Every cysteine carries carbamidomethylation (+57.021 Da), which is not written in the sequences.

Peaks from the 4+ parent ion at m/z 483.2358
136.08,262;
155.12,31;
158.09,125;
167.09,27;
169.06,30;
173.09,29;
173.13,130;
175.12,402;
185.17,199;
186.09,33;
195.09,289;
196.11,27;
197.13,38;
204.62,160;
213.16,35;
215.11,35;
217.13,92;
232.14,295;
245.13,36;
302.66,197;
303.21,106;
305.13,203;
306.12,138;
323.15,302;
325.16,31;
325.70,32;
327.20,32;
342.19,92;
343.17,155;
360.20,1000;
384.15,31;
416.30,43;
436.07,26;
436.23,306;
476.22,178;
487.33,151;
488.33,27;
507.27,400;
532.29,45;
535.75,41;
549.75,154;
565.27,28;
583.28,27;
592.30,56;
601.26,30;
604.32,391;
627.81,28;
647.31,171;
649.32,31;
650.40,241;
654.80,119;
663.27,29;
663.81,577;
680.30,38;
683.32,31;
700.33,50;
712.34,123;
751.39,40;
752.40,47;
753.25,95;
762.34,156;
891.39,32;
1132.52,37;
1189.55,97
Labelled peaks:
  175.12 y1 +R
  232.14 y2 +G
  360.20 y3 +Q
  507.27 y4 +F
  604.32 y5 +P
  302.66 y5^2
  195.09 b2 +HG
  323.15 b3 +Q
  436.23 b4 +I
  565.27 b5 +E
  680.30 b6 +D
  476.22 b8^2 +DR
  549.75 b9^2 +F
  663.81 b11^2 +ID
  712.34 b12^2 +P
  158.09 y1-NH3
  215.11 y2-NH3
  342.19 y3-H2O
  343.17 y3-NH3
  305.13 b3-H2O
  306.12 b3-NH3
  663.27 b6-NH3
  654.80 b11-H2O^2
  167.09 a2
  186.09 internal GQ
  217.13 internal PF-CO
  245.13 internal PF
  532.29 internal DRFI
Likeliest peptide: HGQIEDDRFIDPFQGR
Certainty: 99%
Modifications: none
Calculated mass: 1928.9129 Da
Precursor error: +0.6 ppm
Intensity explained: 69%
Cleavages seen: 12 of 15
Residues whose order the peaks leave open: H1-G2, D7-R8, I10-D11

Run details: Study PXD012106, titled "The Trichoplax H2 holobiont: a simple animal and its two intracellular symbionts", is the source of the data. Organism: Trichoplax sp. H2. The sample: material: whole animals. The enzyme used for digestion was trypsin. Recorded with HCD fragmentation (instrument: Q Exactive).